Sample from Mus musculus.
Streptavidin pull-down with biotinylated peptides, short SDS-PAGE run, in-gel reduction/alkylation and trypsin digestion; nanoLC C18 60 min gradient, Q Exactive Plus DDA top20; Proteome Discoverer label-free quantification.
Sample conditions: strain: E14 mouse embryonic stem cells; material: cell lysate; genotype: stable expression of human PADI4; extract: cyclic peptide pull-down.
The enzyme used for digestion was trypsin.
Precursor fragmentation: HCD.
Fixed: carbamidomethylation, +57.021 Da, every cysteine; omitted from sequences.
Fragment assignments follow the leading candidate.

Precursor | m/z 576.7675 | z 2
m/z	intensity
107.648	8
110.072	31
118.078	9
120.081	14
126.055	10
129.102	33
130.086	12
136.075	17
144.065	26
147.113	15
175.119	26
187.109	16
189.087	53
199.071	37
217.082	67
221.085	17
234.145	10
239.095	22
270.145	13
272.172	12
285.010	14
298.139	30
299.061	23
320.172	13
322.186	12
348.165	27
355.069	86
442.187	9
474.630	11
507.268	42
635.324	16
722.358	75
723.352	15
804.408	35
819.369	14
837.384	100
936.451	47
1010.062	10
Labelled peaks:
m/z 120.081: immonium F
m/z 175.119: y1
m/z 189.087: a2
m/z 199.071: b2-H2O
m/z 217.082: b2
m/z 298.139: b3-H2O
m/z 322.186: y2
m/z 507.268: y4
m/z 635.324: y5
m/z 722.358: y6
m/z 819.369: y7-H2O
m/z 837.384: y7
m/z 936.451: y8
Suggested sequence: DTVDSQGQFR
Conf.: near certain
Also possible: none found
Modifications: none
Molecular formula: C47H73N15O19
Calculated mass: 1151.5207 Da
Matched intensity: 52%
Backbone bonds with an ion: 7 of 9
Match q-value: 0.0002
Source protein: Dynein axonemal assembly factor 5 (Dnaaf5, B9EJR8)